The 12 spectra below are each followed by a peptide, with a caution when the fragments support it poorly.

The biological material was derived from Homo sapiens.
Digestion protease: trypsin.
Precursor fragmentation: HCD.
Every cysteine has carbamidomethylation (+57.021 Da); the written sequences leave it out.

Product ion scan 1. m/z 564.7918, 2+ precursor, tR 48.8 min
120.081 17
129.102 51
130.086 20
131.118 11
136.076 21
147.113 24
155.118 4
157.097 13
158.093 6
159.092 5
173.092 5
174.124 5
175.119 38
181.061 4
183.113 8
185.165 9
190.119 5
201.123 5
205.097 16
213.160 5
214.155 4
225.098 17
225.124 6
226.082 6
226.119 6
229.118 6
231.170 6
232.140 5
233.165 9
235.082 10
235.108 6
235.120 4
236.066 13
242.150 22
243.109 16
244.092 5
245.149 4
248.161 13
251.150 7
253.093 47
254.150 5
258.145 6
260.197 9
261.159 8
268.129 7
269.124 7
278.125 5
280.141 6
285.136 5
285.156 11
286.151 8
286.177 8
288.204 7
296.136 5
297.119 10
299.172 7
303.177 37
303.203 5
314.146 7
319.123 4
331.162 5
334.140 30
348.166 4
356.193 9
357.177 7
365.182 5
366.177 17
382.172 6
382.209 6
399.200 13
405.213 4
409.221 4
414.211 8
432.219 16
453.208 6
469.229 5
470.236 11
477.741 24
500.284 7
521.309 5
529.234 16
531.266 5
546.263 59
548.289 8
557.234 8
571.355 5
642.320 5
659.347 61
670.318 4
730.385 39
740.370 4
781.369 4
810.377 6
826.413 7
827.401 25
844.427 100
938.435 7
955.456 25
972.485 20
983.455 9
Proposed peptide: [Carbamyl]-LQNALNEQR
ID confidence: confident, 99%
Runners-up: none
Share of listed intensity explained: 52% | Taxon: Homo sapiens | Precursor neutral mass: 1127.569 Da | Order not fixed by the main ion series: none
Peak annotations: a1 129.102 | b1 157.097 | y1-NH3 158.093 | y1 175.119 | int(NE-H2O) 226.082 | int(QN) 243.109 | int(NE) 244.092 | b2-NH3 268.129 | b2 285.156 | y2-NH3 286.151 | int(NAL) 299.172 | y2 303.177 | int(QNA) 314.146 | int(LNE) 357.177 | b3-NH3 382.172 | b3 399.200 | y3-H2O 414.211 | y3 432.219 | b4-NH3 453.208 | b4 470.236 | y8-H2O²⁺ 477.741 | y4-NH3 529.234 | y4 546.263 | y5-NH3 642.320 | y5 659.347 | y6 730.385 | b7 826.413 | y7-NH3 827.401 | y7 844.427 | y8-NH3 955.456 | y8 972.485

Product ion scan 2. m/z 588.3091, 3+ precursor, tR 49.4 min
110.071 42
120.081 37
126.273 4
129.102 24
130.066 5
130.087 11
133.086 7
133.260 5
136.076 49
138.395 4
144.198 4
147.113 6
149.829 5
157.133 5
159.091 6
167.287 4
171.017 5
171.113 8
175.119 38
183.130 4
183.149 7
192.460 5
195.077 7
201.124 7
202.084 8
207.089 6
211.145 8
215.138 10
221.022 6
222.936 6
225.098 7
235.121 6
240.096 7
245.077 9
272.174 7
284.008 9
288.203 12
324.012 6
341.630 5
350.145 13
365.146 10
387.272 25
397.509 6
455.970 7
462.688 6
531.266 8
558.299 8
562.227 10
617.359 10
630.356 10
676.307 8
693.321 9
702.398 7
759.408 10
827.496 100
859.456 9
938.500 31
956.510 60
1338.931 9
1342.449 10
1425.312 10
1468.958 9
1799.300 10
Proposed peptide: ISQSNYIPTQQDVLR with an M+1 precursor
ID confidence: probable, 90%
Runners-up: none
Share of listed intensity explained: 32% | Taxon: Homo sapiens | Precursor neutral mass: 1761.905 Da (M+1 peak) | Order not fixed by the main ion series: I1-S2, Q3-Y6, T9-Q10, Q11-D12
Peak annotations: Y immonium 136.076 | y1 175.119 | b2 201.124 | y2 288.203 | int(SNY) 365.146 | y3 387.272 | y5 630.356 | b6 693.321 | y7 859.456 | y8-H2O 938.500 | y8 956.510

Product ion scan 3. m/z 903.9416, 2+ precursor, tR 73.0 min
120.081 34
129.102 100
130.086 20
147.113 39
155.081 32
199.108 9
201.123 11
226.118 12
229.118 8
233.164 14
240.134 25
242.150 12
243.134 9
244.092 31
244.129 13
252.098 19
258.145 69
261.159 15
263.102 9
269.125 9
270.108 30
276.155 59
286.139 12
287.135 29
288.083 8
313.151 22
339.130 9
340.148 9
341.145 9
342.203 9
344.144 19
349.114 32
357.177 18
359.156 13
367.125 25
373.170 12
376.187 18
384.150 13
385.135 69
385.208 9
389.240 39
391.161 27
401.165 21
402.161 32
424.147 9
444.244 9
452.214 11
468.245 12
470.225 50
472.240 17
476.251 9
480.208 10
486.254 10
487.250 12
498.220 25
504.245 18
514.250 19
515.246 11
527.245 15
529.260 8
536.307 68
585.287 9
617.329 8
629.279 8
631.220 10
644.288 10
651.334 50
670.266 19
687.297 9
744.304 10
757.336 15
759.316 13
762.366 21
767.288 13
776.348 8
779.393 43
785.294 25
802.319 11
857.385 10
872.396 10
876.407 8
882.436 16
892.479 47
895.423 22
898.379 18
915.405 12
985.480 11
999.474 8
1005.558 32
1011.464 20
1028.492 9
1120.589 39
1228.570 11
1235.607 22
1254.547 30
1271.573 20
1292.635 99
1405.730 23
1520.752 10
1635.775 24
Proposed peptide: [Carbamyl]-KDDLGDDLLQDFIEK
ID confidence: confident, 99%
Runners-up: none
Share of listed intensity explained: 72% | Taxon: Homo sapiens | Precursor neutral mass: 1805.869 Da | Order not fixed by the main ion series: none
Peak annotations: F immonium 120.081 | y1-H2O 129.102 | y1-NH3 130.086 | y1 147.113 | int(DL-CO) 201.123 | int(DL) 229.118 | int(FI-CO) 233.164 | int(LQ) 242.150 | int(IE) 243.134 | int(QD) 244.092 | y2-H2O 258.145 | int(FI) 261.159 | int(DF) 263.102 | b2-H2O 269.125 | b2-NH3 270.108 | y2 276.155 | int(DLG) 286.139 | b2 287.135 | int(GDD) 288.083 | int(DLL) 342.203 | int(DDL) 344.144 | int(LQD) 357.177 | int(DFI) 376.187 | b3-H2O 384.150 | b3-NH3 385.135 | y3 389.240 | int(QDF) 391.161 | int(DDLG) 401.165 | b3 402.161 | a4 487.250 | b4-NH3 498.220 | int(LQDF) 504.245 | b4 515.246 | y4 536.307 | y5 651.334 | b6-NH3 670.266 | b6 687.297 | y6-NH3 762.366 | y6 779.393 | b7-NH3 785.294 | b7 802.319 | y7 892.479 | prec-NH3²⁺ 895.423 | b8-NH3 898.379 | b8 915.405 | y8 1005.558 | b9-NH3 1011.464 | b9 1028.492 | y9 1120.589 | y10 1235.607 | b11-NH3 1254.547 | b11 1271.573 | y11 1292.635 | y12 1405.730 | y13 1520.752 | y14 1635.775

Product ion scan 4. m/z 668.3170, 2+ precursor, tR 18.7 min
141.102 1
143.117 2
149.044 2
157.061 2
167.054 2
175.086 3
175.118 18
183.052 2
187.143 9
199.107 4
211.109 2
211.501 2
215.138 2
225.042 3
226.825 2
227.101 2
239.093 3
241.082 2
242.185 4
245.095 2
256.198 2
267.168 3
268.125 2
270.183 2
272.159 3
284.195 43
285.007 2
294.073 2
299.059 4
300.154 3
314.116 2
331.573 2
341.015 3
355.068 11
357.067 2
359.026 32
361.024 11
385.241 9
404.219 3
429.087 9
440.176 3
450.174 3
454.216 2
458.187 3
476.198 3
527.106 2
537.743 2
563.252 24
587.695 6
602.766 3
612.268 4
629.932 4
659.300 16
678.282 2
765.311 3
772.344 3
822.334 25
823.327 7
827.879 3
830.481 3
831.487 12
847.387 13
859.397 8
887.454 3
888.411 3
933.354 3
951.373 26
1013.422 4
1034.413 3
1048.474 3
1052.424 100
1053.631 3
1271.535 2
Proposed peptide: [Acetyl]-LKTEGSDLCDR
ID confidence: probable, 95%
Runners-up: none
Share of listed intensity explained: 53% | Taxon: Homo sapiens | Precursor neutral mass: 1334.619 Da | Order not fixed by the main ion series: L1-K2, C9-D10
Peak annotations: y1 175.118 | a2 256.198 | b2-NH3 267.168 | b2 284.195 | b3 385.241 | y3 450.174 | y4 563.252 | prec-H2O²⁺ 659.300 | y5 678.282 | y6 765.311 | y7 822.334 | y8 951.373 | y9-H2O 1034.413 | y9 1052.424

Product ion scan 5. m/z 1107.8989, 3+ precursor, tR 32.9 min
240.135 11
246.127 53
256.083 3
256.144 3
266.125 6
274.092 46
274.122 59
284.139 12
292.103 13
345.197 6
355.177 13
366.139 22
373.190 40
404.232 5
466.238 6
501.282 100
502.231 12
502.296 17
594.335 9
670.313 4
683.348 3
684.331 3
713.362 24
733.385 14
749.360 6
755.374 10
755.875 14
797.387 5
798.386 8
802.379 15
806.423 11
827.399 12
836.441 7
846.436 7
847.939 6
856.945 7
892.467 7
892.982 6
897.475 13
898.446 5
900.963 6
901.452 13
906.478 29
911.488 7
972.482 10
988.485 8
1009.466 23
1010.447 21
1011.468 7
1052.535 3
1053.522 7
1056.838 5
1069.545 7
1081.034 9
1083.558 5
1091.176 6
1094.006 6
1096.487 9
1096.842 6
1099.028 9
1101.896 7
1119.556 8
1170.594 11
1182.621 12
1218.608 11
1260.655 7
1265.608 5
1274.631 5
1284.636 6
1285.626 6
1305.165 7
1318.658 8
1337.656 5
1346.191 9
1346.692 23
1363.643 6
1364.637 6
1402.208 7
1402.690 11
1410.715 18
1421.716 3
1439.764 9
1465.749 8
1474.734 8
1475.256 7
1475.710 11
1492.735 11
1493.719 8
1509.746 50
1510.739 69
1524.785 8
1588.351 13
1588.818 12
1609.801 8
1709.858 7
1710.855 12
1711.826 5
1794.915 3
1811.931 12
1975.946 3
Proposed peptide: CLVEKGDVAFVKHQTVPQN[Deamidated]TGGKNPDPWAK
ID confidence: possible, 50%
Runners-up: CLVEKGDVAFVKHQTVPQ[Deamidated]NTGGKNPDPWAK (possible, 45%)
Taxon: Homo sapiens | Precursor neutral mass: 3320.675 Da
Peak annotations under the best match: a2 246.127 | int(PW-CO) 256.144 | int(HQ) 266.125 | b2 274.122 | int(PW) 284.139 | a3 345.197 | b3-H2O 355.177 | b3 373.190 | y3 404.232 | int(HQTV) 466.238 | y4 501.282 | b4 502.231 | b6-NH3 670.313 | y6 713.362 | b13-H2O²⁺ 733.385 | y14²⁺ 755.875 | b7 802.379 | b14²⁺ 806.423 | y7 827.399 | b15-H2O²⁺ 847.939 | b15²⁺ 856.945 | b16-H2O²⁺ 897.475 | b8 901.452 | b16²⁺ 906.478 | b9 972.482 | y18²⁺ 988.485 | y19²⁺ 1052.535 | y10 1069.545 | prec-H2O³⁺ 1101.896 | b10 1119.556 | y11 1170.594 | b11 1218.608 | y23²⁺ 1260.655 | y12 1285.626 | b24²⁺ 1305.165 | y25-H2O²⁺ 1337.656 | b26-H2O²⁺ 1402.208 | b26-NH3²⁺ 1402.690 | y26²⁺ 1410.715 | b13-H2O 1465.749 | y27²⁺ 1475.256 | y14-H2O 1492.735 | y14-NH3 1493.719 | y14 1510.739 | y28²⁺ 1524.785 | y15 1609.801 | y16 1710.855 | b16-NH3 1794.915 | b16 1811.931 | y18 1975.946

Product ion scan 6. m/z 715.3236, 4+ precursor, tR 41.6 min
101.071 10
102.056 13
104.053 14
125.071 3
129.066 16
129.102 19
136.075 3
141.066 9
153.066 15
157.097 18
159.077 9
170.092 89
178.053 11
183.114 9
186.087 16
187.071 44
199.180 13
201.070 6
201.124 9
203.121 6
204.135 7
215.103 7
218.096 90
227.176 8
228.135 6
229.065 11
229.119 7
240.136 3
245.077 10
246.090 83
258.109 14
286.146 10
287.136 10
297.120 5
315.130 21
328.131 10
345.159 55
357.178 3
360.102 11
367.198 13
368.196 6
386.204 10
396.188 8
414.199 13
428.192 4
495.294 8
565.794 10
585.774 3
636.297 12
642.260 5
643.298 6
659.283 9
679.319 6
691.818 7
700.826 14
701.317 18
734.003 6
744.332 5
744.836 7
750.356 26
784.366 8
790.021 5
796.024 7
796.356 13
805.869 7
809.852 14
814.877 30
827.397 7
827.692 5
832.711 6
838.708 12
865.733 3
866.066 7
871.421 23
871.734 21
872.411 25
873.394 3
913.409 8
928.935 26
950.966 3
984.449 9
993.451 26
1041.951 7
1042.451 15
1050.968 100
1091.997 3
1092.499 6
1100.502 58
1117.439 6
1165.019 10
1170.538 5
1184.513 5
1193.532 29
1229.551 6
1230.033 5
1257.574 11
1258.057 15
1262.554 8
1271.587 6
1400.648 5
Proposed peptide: NMVGAGEVDEDLEVETKEECEKYGK
ID confidence: confident, 99%
Runners-up: none
Share of listed intensity explained: 73% | Taxon: Homo sapiens | Precursor neutral mass: 2857.265 Da | Order not fixed by the main ion series: N1-M2, G4-A5, C20-E21, G24-K25
Peak annotations: int(GA-CO) 101.071 | E immonium 102.056 | M immonium 104.053 | int(GA) 129.066 | y1-H2O 129.102 | Y immonium 136.075 | int(VG) 157.097 | int(GE-CO) 159.077 | int(GAG) 186.087 | int(GE) 187.071 | int(EV-CO) 201.124 | y2 204.135 | int(VD) 215.103 | a2 218.096 | int(VGA) 228.135 | b2-NH3 229.065 | int(EV) 229.119 | int(DE) 245.077 | b2 246.090 | int(AGE) 258.109 | int(GAGE) 315.130 | b3-NH3 328.131 | b3 345.159 | int(AGEV) 357.178 | int(DED) 360.102 | y3 367.198 | y4 495.294 | y9²⁺ 585.774 | y10²⁺ 636.297 | b7-NH3 642.260 | b7 659.283 | y11-H2O²⁺ 691.818 | y11²⁺ 700.826 | y18³⁺ 734.003 | y12²⁺ 750.356 | y6 784.366 | y20³⁺ 796.024 | y20³⁺ M+1 796.356 | y13-H2O²⁺ 805.869 | y13²⁺ 814.877 | y22³⁺ 838.708 | y14²⁺ 871.421 | y23³⁺ 871.734 | y7 913.409 | y15²⁺ 928.935 | y16-H2O²⁺ 984.449 | y16²⁺ 993.451 | y17-H2O²⁺ 1041.951 | y8 1042.451 | y17²⁺ 1050.968 | y18-NH3²⁺ 1091.997 | y18-NH3²⁺ M+1 1092.499 | y18²⁺ 1100.502 | b11 1117.439 | y19²⁺ 1165.019 | y9 1170.538 | y20-H2O²⁺ 1184.513 | y20²⁺ 1193.532 | y22²⁺ 1257.574 | y10 1271.587 | y11 1400.648

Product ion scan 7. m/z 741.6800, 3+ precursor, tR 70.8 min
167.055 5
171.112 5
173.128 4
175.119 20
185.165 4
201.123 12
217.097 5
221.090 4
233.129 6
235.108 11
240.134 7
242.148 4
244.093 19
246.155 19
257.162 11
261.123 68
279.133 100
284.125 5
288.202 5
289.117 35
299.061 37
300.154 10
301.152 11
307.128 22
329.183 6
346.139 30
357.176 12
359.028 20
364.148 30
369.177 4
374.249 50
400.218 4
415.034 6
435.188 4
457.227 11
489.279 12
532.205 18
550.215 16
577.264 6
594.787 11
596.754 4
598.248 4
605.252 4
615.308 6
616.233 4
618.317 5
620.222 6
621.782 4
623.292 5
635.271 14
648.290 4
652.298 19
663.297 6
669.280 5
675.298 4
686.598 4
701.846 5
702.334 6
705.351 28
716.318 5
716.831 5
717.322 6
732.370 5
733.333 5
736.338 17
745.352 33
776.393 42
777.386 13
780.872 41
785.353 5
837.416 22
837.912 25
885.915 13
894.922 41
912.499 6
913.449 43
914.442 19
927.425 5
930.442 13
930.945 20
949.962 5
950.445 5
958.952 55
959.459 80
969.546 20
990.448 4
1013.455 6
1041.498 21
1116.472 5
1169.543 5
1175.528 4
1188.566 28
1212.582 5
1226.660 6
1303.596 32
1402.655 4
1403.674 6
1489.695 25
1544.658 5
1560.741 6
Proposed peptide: [Acetyl]-TYGADLASVDFQHASEDARK
ID confidence: confident, 99%
Runners-up: none
Share of listed intensity explained: 68% | Taxon: Homo sapiens | Precursor neutral mass: 2222.018 Da | Order not fixed by the main ion series: T1-Y2, A18-K20
Peak annotations: int(YG) 221.090 | int(GAD) 244.093 | a2 279.133 | b2-H2O 289.117 | int(ADL) 300.154 | y5-NH3²⁺ 301.152 | b2 307.128 | b3-H2O 346.139 | int(GADL) 357.176 | b3 364.148 | y3 374.249 | b4 435.188 | y8²⁺ 457.227 | y4 489.279 | b5-H2O 532.205 | b5 550.215 | y10²⁺ 594.787 | y5 618.317 | y11²⁺ 652.298 | b6 663.297 | y12²⁺ 701.846 | y6 705.351 | b7-H2O 716.318 | y13-H2O²⁺ 736.338 | y13²⁺ 745.352 | y7 776.393 | y14²⁺ 780.872 | y15²⁺ 837.416 | y15²⁺ M+1 837.912 | y16-H2O²⁺ 885.915 | y16²⁺ 894.922 | y8 913.449 | y17²⁺ 930.442 | y17²⁺ M+1 930.945 | y18-H2O²⁺ 949.962 | y18-NH3²⁺ 950.445 | y18²⁺ 958.952 | y18²⁺ M+1 959.459 | y9 1041.498 | y10 1188.566 | y11 1303.596 | y12 1402.655 | y13 1489.695 | y14 1560.741

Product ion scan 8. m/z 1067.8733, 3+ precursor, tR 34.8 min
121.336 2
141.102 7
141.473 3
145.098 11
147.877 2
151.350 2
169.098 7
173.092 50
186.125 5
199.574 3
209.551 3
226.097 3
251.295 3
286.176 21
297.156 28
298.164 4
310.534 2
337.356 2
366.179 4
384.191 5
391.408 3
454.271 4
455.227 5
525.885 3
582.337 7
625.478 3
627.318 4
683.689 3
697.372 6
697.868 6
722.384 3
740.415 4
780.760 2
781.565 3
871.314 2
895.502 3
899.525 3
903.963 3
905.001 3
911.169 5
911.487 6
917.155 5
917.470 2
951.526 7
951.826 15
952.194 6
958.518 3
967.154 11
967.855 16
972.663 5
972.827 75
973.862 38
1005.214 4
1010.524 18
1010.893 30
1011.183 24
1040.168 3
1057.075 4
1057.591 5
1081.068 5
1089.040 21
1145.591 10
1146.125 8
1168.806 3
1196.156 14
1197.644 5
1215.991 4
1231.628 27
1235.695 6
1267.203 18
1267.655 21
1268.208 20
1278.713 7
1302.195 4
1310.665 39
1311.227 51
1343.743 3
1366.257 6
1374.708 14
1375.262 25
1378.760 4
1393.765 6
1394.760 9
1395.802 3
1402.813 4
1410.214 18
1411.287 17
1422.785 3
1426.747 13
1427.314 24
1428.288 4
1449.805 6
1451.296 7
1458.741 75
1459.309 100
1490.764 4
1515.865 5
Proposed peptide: TALPAQSAATLPARTQETPSAQM[Oxidation]EGFLNRK
ID confidence: probable, 90%
Runners-up: none
Share of listed intensity explained: 39% | Taxon: Homo sapiens | Precursor neutral mass: 3200.598 Da | Order not fixed by the main ion series: T1-A2, S7-A8, A9-T10, P12-Q22, M23-K30
Peak annotations: a2 145.098 | b2 173.092 | b3 286.176 | int(PAQ) 297.156 | int(PAQS) 384.191 | b5 454.271 | int(PAQSA) 455.227 | b8-H2O 722.384 | y27³⁺ 972.827 | y8 1010.524 | y19²⁺ 1089.040 | y20²⁺ 1145.591 | y22²⁺ 1231.628 | y24²⁺ 1310.665 | y25²⁺ 1374.708 | y26²⁺ 1410.214 | y27-CH4SO²⁺ 1426.747 | y27²⁺ 1458.741

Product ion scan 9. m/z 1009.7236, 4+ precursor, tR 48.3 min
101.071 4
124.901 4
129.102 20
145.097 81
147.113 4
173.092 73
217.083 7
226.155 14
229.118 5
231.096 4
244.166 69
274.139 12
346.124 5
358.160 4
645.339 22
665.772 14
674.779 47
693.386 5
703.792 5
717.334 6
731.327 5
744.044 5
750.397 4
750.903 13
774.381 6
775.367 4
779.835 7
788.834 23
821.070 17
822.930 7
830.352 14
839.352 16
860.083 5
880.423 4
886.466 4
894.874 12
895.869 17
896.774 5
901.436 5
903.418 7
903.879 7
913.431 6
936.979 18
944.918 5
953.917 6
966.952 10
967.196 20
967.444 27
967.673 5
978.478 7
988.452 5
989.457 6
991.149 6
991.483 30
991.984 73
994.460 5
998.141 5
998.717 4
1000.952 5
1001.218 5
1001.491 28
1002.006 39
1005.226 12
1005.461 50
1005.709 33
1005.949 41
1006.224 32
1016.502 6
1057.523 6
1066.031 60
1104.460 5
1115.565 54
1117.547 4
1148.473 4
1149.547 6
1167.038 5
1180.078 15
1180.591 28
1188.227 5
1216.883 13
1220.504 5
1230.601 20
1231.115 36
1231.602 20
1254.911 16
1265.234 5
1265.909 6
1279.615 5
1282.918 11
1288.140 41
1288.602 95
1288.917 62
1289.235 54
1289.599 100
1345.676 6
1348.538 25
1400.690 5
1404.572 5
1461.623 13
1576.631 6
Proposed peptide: TATDSDERIDDEIDTEVEETQEEKIKLECEQIPK
ID confidence: confident, 98%
Runners-up: none
Share of listed intensity explained: 53% | Taxon: Homo sapiens | Precursor neutral mass: 4034.865 Da | Order not fixed by the main ion series: T1-A2, D4-I9, D11-E12, Q21-E23, K24-K26, C29-I32
Peak annotations: Q immonium 101.071 | y1-H2O 129.102 | a2 145.097 | y1 147.113 | b2 173.092 | int(TD) 217.083 | y2-H2O 226.155 | int(ID) 229.118 | int(TE) 231.096 | y2 244.166 | b3 274.139 | int(DTE) 346.124 | int(DEI) 358.160 | b12-H2O²⁺ 665.772 | b12²⁺ 674.779 | y11²⁺ 693.386 | b13²⁺ 731.327 | y18³⁺ 744.044 | y6 774.381 | b14-H2O²⁺ 779.835 | b14²⁺ 788.834 | b15-H2O²⁺ 830.352 | b15²⁺ 839.352 | y14²⁺ 886.466 | b16-H2O²⁺ 894.874 | y22³⁺ 896.774 | y7 903.418 | b16²⁺ 903.879 | y15²⁺ 936.979 | b17-NH3²⁺ 944.918 | b9 989.457 | prec-H2O⁴⁺ 1005.226 | prec-NH3⁴⁺ 1005.461 | prec-NH3⁴⁺ M+1 1005.709 | y8 1016.502 | y17-NH3²⁺ 1057.523 | y17²⁺ 1066.031 | b10 1104.460 | y18²⁺ 1115.565 | y19²⁺ 1180.078 | y20²⁺ 1230.601 | y31³⁺ 1254.911 | y21-NH3²⁺ 1279.615 | y21²⁺ 1288.140 | y32³⁺ 1288.602 | b12 1348.538 | y23-NH3²⁺ 1400.690 | b13 1461.623 | b14 1576.631

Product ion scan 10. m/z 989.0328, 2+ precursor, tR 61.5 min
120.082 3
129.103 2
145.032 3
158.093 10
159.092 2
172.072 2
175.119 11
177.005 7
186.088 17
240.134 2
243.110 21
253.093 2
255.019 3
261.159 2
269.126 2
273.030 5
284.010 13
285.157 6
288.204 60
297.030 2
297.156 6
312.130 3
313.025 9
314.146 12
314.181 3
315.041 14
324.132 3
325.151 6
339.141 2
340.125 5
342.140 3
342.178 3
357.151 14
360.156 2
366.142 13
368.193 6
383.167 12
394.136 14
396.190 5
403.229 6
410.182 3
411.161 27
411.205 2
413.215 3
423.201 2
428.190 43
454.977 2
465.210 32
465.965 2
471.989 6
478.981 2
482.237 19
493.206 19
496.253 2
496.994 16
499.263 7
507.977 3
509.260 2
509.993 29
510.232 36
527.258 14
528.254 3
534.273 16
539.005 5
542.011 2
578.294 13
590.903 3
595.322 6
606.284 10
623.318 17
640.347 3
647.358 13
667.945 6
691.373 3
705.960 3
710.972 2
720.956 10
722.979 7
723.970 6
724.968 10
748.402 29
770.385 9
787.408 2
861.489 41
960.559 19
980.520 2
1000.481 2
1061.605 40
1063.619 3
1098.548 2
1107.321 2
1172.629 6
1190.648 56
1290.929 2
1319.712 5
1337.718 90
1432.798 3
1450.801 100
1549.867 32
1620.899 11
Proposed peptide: NAGNAVLFETVLTIMDIR
ID confidence: confident, 99%
Runners-up: none
Share of listed intensity explained: 68% | Taxon: Homo sapiens | Precursor neutral mass: 1976.051 Da | Order not fixed by the main ion series: N1-A2
Peak annotations: F immonium 120.082 | a2 158.093 | int(GN) 172.072 | y1 175.119 | b2 186.088 | b3 243.110 | int(LF) 261.159 | int(NAV) 285.157 | y2 288.204 | int(AGNA) 314.146 | b4-H2O 339.141 | b4-NH3 340.125 | int(GNAV) 342.178 | b4 357.151 | y3 403.229 | b5-H2O 410.182 | b5-NH3 411.161 | b5 428.190 | a6 499.263 | b6-NH3 510.232 | b6 527.258 | y4 534.273 | b7-NH3 623.318 | b7 640.347 | y5 647.358 | y6 748.402 | b8-NH3 770.385 | b8 787.408 | y7 861.489 | y8 960.559 | prec-NH3²⁺ 980.520 | b10-NH3 1000.481 | y9 1061.605 | y10-H2O 1172.629 | y10 1190.648 | y11-H2O 1319.712 | y11 1337.718 | y12-H2O 1432.798 | y12 1450.801 | y13 1549.867 | y14 1620.899

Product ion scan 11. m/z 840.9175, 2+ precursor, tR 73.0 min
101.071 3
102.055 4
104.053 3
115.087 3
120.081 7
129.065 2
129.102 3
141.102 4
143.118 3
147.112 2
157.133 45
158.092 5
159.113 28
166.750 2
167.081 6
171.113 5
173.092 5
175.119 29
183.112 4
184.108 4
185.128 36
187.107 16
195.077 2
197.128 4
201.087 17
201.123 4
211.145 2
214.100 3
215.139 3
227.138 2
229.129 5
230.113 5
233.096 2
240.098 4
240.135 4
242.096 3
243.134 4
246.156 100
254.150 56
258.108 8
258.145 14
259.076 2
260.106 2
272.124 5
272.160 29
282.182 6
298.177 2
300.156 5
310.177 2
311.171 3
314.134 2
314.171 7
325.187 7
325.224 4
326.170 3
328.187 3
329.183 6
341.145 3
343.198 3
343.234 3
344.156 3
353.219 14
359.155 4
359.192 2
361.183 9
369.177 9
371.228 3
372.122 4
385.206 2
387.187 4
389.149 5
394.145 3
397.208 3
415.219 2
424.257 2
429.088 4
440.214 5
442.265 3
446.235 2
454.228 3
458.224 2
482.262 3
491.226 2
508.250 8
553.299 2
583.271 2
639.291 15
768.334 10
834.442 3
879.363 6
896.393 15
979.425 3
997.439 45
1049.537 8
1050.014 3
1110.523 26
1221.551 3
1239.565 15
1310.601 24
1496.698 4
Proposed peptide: ALSVAELTQQ[Deamidated]MFDAR
ID confidence: confident, 99%
Runners-up: none
Share of listed intensity explained: 83% | Taxon: Homo sapiens | Precursor neutral mass: 1679.820 Da | Order not fixed by the main ion series: A1-L2
Peak annotations: Q immonium 101.071 | E immonium 102.055 | M immonium 104.053 | F immonium 120.081 | int(VA-CO) 143.118 | a2 157.133 | y1-NH3 158.092 | int(SV-CO) 159.113 | int(VA) 171.113 | int(AE-CO) 173.092 | y1 175.119 | int(LS-H2O) 183.112 | b2 185.128 | int(SV) 187.107 | int(LT-H2O) 197.128 | int(AE) 201.087 | int(LS) 201.123 | int(LT) 215.139 | y2-NH3 229.129 | int(TQ) 230.113 | int(SVA-H2O) 240.135 | int(EL) 243.134 | y2 246.156 | b3-H2O 254.150 | int(QQ[Deamidated]) 258.108 | int(SVA) 258.145 | b3 272.160 | int(VAE) 300.156 | int(AEL) 314.171 | int(LTQ-H2O) 325.187 | int(TQQ[Deamidated]-H2O) 341.145 | int(LTQ) 343.198 | a4 343.234 | y3-NH3 344.156 | b4-H2O 353.219 | int(TQQ[Deamidated]) 359.155 | y3 361.183 | b4 371.228 | int(SVAE) 387.187 | int(QQ[Deamidated]M) 389.149 | int(MFD) 394.145 | int(AELT) 415.219 | b5-H2O 424.257 | b5 442.265 | y4-NH3 491.226 | y4 508.250 | b6-H2O 553.299 | y5 639.291 | y6 768.334 | y7-NH3 879.363 | y7 896.393 | y8-H2O 979.425 | y8 997.439 | y9 1110.523 | y10-H2O 1221.551 | y10 1239.565 | y11 1310.601 | y13 1496.698

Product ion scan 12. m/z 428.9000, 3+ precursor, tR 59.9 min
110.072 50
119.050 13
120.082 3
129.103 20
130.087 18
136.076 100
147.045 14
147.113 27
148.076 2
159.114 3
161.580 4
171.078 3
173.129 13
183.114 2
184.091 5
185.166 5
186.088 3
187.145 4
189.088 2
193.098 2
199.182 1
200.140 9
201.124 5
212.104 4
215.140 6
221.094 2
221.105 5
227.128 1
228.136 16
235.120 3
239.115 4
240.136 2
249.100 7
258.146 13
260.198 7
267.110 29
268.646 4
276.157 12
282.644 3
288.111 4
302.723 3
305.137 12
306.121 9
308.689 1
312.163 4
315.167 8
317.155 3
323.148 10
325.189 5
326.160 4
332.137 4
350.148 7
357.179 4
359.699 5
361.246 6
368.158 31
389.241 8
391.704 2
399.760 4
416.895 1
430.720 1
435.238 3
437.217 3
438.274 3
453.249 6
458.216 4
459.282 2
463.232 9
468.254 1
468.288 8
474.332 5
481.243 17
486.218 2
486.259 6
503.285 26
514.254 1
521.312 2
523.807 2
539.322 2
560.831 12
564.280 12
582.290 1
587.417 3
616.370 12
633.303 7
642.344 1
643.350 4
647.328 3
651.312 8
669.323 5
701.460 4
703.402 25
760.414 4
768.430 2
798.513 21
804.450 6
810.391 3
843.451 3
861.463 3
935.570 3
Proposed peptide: YGQHPNIITLK with an M+1 precursor
ID confidence: probable, 90%
Runners-up: none
Share of listed intensity explained: 39% | Precursor neutral mass: 1283.678 Da (M+1 peak) | Order not fixed by the main ion series: none
Peak annotations: H immonium 110.072 | y1-H2O 129.103 | y1-NH3 130.087 | Y immonium 136.076 | y1 147.113 | a2 193.098 | b2 221.094 | y2 260.198 | int(GQH) 323.148 | int(PNI) 325.189 | y3 361.246 | y7²⁺ 399.760 | int(PNII) 438.274 | y8-H2O²⁺ 459.282 | y8²⁺ 468.288 | y4 474.332 | y9-NH3²⁺ 523.807 | int(PNIIT) 539.322 | y10²⁺ 560.831 | y5 587.417 | y6 701.460 | y7 798.513 | b7 810.391 | y8 935.570
Another precursor seems to contribute: HETLTSLNLEK, 3+, precursor 428.90. Ions: b2 267.110 | y2 276.157 | b3 368.158 | y3 389.241 | b4 481.243 | y4 503.285 | b5 582.290 | y5 616.370 | b6 669.323 | y6 703.402 | y7 804.450